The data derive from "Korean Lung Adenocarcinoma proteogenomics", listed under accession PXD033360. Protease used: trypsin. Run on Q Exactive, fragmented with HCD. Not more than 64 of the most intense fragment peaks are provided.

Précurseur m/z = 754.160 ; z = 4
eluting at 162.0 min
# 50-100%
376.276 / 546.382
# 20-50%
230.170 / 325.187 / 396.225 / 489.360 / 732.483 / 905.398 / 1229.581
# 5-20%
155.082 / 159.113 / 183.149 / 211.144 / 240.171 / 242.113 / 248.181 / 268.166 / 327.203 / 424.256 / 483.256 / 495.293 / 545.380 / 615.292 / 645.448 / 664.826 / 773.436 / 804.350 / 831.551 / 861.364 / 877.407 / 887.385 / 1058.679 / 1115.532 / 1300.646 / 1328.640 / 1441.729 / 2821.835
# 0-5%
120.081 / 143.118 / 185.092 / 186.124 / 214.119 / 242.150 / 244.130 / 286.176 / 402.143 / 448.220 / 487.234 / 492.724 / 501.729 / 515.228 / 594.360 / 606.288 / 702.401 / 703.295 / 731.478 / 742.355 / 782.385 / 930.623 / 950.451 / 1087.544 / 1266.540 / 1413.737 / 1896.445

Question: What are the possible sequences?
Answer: SDTQRDTTPLNVLC[+57.0215]SPGIQVVSVGIK[+229.1629], probability 0.99

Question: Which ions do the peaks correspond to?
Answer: 155.082 is int PG, 183.149 is int PL-CO, 185.092 is int SP, 186.124 is int NV-CO, 211.144 is int PL, 214.119 is int NV, 230.170 is tag ion, 242.113 is int SPG, 242.150 is int IQ, 244.130 is int SVG, 268.166 is int PGI, 286.176 is int VVS, 325.187 is int PLN, 327.203 is int LNV, 376.276 is y1, 396.225 is int PGIQ, 402.143 is int C[+57.0215]SPG, 424.256 is int PLNV, 487.234 is int NVLC[+57.0215], 489.360 is y2, 492.724 is b9-H2O²⁺, 495.293 is int PGIQV, 501.729 is b9²⁺, 546.382 is y3, 594.360 is int PGIQVV, 606.288 is b11-H2O²⁺, 615.292 is b11²⁺, 645.448 is y4, 664.826 is b12²⁺, 703.295 is b6, 732.483 is y5, 804.350 is b7, 831.551 is y6, 877.407 is a8, 887.385 is b8-H2O, 905.398 is b8, 930.623 is y7, 1058.679 is y8, 1087.544 is a10, 1115.532 is b10, 1229.581 is b11, 1300.646 is a12, 1328.640 is b12, 1413.737 is a13, 1441.729 is b13

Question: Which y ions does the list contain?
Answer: y1, y2, y3, y4, y5, y6, y7 and y8.